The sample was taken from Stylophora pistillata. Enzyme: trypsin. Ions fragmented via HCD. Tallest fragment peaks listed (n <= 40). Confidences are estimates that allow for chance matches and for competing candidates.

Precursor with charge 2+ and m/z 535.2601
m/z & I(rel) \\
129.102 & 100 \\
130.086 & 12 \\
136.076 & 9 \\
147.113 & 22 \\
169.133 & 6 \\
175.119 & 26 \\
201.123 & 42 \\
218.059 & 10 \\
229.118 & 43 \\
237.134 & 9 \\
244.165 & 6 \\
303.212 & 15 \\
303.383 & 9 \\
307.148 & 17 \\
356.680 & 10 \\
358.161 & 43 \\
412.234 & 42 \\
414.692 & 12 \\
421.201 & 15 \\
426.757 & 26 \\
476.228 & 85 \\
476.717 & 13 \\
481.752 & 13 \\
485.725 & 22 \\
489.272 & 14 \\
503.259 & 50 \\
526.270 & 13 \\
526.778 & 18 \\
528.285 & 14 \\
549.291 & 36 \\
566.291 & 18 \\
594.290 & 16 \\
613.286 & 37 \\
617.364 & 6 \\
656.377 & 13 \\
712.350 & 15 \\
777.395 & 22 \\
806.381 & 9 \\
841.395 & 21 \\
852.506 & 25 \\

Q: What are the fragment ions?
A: y1+ = 175.119 | y4+ = 476.228 | y5+ = 613.286 | y5++ = 307.148 | y6+ = 712.350 | y6++ = 356.680 | y7+ = 841.395 | y7++ = 421.201 | y8++ = 485.725 | b2+ = 229.118 | b3+ = 358.161 | b5+ = 594.290 | y5-CH4SO+ = 549.291 | y7-CH4SO+ = 777.395 | y8-H2O++ = 476.717 | a2+ = 201.123 | a5+ = 566.291 | parent-CH4SO++ = 503.259 | VH internal = 237.134

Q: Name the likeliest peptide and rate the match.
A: VEEVHPM[+15.9949]GR [near certain]

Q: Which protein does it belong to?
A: Filamin-A (Flna, A0A2B4S6V6), residues 2129 to 2137.

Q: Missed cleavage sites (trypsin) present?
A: Zero missed sites.

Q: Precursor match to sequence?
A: The theoretical value, m/z 535.2584, yields a relative error of +3.2 ppm.

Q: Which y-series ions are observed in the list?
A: y1, y4, y5, y6, y7 and y8.